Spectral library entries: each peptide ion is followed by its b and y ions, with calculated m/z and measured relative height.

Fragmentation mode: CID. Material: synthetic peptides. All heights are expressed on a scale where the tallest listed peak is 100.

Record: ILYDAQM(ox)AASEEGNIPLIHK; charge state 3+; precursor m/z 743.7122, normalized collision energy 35
199.132: 1 y3 2+
227.175: 33 b2
284.172: 11 y2
304.200: 4 y5 2+
360.742: 4 y6 2+
390.239: 17 b3
397.256: 6 y3
446.274: 10 y8 2+
505.266: 14 b4
510.340: 8 y4
510.795: 8 y9 2+
575.317: 10 y10 2+
576.303: 20 b5
607.393: 100 y5
618.833: 14 y11 2+
654.351: 23 y12 2+
689.870: 41 y13 2+
704.361: 13 b6
720.477: 12 y6
763.388: 43 y14 2+
834.520: 11 y7
851.397: 14 b7
891.541: 21 y8
922.434: 31 b8
993.471: 83 b9
1020.584: 13 y9
1042.012: 5 b19 2+
1080.503: 4 b10
1149.626: 4 y10
1209.546: 4 b11
1236.658: 6 y11
1307.695: 2 y12
1338.588: 3 b12
1378.733: 2 y13
1395.610: 1 b13
1509.653: 3 b14
1525.768: 1 y14
1622.737: 2 b15
1719.789: 1 b16

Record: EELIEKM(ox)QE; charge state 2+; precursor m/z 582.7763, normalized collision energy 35
259.092: 26 b2
276.119: 11 y2
276.128: 11 y4 2+
372.177: 22 b3
397.192: 11 y6 2+
423.154: 14 y3
445.220: 6 b7 2+
453.734: 32 y7 2+
485.261: 21 b4
518.255: 13 y8 2+
551.249: 100 y4
614.303: 11 b5
680.292: 89 y5
742.398: 2 b6
793.376: 35 y6
889.434: 13 b7
906.460: 37 y7
1017.492: 22 b8
1035.503: 1 y8

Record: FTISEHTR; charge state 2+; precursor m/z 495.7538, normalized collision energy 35
175.119: 2 y1
249.123: 23 b2
276.167: 12 y2
315.154: 5 y5 2+
358.174: 1 b6 2+
371.696: 78 y6 2+
413.226: 31 y3
422.220: 31 y7 2+
449.239: 4 b4
542.268: 26 y4
578.282: 2 b5
629.300: 100 y5
715.341: 8 b6
742.384: 85 y6
816.389: 5 b7
843.432: 5 y7

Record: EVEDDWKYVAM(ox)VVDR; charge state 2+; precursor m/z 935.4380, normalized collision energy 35
290.146: 2 y2
358.161: 1 b3
389.214: 7 y3
473.188: 2 b4
488.283: 8 y4
548.795: 2 y9 2+
588.215: 9 b5
618.283: 2 b10 2+
635.318: 14 y5
699.348: 22 y11 2+
706.355: 47 y6
741.334: 21 b12 2+
756.861: 26 y12 2+
774.294: 20 b6
790.869: 2 b13 2+
805.424: 39 y7
821.383: 21 y13 2+
848.382: 2 b14 2+
870.917: 24 y14 2+
968.487: 100 y8
1065.452: 13 b8
1096.582: 38 y9
1164.521: 17 b9
1235.558: 6 b10
1282.661: 44 y10
1382.593: 3 b11
1397.688: 7 y11
1481.662: 3 b12
1512.715: 4 y12
1580.730: 2 b13
1641.758: 1 y13
1695.757: 13 b14
1740.826: 1 y14

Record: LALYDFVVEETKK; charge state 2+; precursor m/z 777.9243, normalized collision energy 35
275.208: 3 y2
298.213: 9 b3
367.208: 1 y6 2+
376.255: 8 y3
461.276: 4 b4
490.277: 2 y8 2+
505.298: 15 y4
547.790: 2 y9 2+
576.303: 10 b5
629.322: 33 y10 2+
634.341: 32 y5
685.864: 100 y11 2+
721.382: 31 y12 2+
723.371: 7 b6
733.409: 58 y6
822.440: 11 b7
832.477: 36 y7
921.508: 6 b8
979.546: 54 y8
1050.551: 7 b9
1094.573: 72 y9
1179.593: 4 b10
1257.636: 42 y10
1280.641: 4 b11
1370.720: 13 y11
1408.736: 3 b12
1441.757: 1 y12

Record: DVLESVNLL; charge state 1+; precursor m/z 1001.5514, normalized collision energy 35
328.187: 1 b3
359.229: 1 y3
457.229: 3 b4
458.297: 1 y4
544.261: 2 b5
545.329: 3 y5
643.330: 8 b6
674.372: 5 y6
757.373: 10 b7
787.456: 5 y7
870.457: 100 b8
886.524: 1 y8

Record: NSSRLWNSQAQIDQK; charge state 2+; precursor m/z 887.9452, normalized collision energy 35
275.171: 13 y2
289.114: 1 b3
390.198: 11 y3
445.215: 7 b4
459.238: 1 y8 2+
473.230: 1 b8 2+
503.282: 10 y4
516.259: 1 y9 2+
537.260: 1 b9 2+
558.299: 6 b5
609.299: 1 y10 2+
631.341: 6 y5
636.808: 2 b11 2+
693.350: 4 b12 2+
702.378: 16 y6
743.892: 2 y12 2+
744.379: 18 b6
750.863: 3 b13 2+
787.408: 8 y13 2+
814.892: 5 b14 2+
830.437: 7 y7
830.924: 7 y14 2+
858.422: 21 b7
917.469: 11 y8
945.454: 9 b8
1031.512: 11 y9
1073.512: 20 b9
1144.549: 17 b10
1217.591: 6 y10
1272.608: 23 b11
1330.675: 3 y11
1385.692: 28 b12
1486.776: 1 y12
1500.719: 100 b13
1573.808: 1 y13
1628.778: 5 b14

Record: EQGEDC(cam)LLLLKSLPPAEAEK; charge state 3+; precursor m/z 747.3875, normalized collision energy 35
258.108: 3 b2
274.140: 1 y5 2+
276.155: 2 y2
315.130: 1 b3
322.666: 2 y6 2+
347.193: 4 y3
371.193: 30 y7 2+
444.173: 1 b4
471.251: 2 y9 2+
476.235: 2 y4
535.298: 17 y10 2+
547.272: 6 y5
559.199: 1 b5
591.840: 12 y11 2+
644.325: 14 y6
648.382: 26 y12 2+
650.334: 5 b11 2+
693.850: 5 b12 2+
719.230: 13 b6
741.378: 100 y7
750.392: 1 b13 2+
761.466: 5 y14 2+
832.314: 4 b7
841.482: 16 y15 2+
847.445: 2 b15 2+
854.462: 10 y8
882.964: 2 b16 2+
941.494: 17 y9
945.398: 2 b8
947.485: 3 b17 2+
963.516: 11 y17 2+
983.004: 6 b18 2+
992.027: 77 y18 2+
1056.056: 4 y19 2+
1058.482: 3 b9
1069.589: 2 y10
1171.566: 2 b10
1299.661: 1 b11
1408.841: 1 y13